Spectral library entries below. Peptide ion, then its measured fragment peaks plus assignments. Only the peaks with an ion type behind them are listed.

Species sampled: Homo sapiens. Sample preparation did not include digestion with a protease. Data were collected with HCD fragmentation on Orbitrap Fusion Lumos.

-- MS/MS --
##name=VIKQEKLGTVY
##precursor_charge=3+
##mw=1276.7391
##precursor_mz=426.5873
peak 136.076 94 "immonium Y"
peak 182.081 100 "y(1)"
peak 185.165 61 "a(2)"
peak 213.160 12 "b(2)"
peak 469.313 5 "b(4)"
peak 490.299 5 "b(9)-18^2"
peak 580.838 5 "y(10)-18^2"
peak 589.843 7 "y(10)^2"
peak 598.357 6 "b(5)"
peak 997.604 10 "b(9)"
Confidence in the match: almost certain, 99%